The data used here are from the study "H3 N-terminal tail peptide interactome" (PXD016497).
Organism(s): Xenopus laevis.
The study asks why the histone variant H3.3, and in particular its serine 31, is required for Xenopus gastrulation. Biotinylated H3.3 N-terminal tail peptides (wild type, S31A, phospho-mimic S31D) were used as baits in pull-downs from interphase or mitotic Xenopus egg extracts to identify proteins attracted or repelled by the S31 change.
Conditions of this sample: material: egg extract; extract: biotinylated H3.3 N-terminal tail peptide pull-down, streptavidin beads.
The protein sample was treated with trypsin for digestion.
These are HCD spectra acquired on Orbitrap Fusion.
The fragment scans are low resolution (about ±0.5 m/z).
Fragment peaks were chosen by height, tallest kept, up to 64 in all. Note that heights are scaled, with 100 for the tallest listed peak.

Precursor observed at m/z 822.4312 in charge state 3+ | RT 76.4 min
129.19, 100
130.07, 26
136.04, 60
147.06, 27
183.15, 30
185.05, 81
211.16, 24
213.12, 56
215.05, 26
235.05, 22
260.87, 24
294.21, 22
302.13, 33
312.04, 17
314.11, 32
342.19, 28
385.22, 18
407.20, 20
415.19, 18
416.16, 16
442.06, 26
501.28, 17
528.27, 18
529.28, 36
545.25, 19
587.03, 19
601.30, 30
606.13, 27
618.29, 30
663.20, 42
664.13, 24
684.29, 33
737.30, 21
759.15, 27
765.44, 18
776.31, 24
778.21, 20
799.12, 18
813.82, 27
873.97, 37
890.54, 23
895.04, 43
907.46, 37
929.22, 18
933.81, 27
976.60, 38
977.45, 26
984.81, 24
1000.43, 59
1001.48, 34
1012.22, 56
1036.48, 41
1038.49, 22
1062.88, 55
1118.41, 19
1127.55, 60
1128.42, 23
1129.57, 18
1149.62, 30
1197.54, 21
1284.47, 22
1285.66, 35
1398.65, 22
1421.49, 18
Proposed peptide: VLETAYYDILGVKPNSTPDELK 99%
Modified residues: none
Calculated monoisotopic mass: 2464.2737 Da
Intensity explained: 42%
Cleavages seen: 10 of 21
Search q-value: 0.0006
Protein's organism: Xenopus laevis
Neutral mass: 2464.272 Da
Ion assignments: 147.06 (y1) | 601.30 (y5) | 1000.43 (y9) | 1284.47 (y12) | 813.82 (y15(2+)) | 895.04 (y16(2+)) | 976.60 (y17(2+)) | 1012.22 (y18(2+)) | 1062.88 (y19(2+)) | 1127.55 (y20(2+)) | 213.12 (b2) | 342.19 (b3) | 129.19 (y1-H2O) | 185.05 (a2) | 314.11 (a3) | 415.19 (a4) | 136.04 (Y immonium) | 1001.48 (y9+i)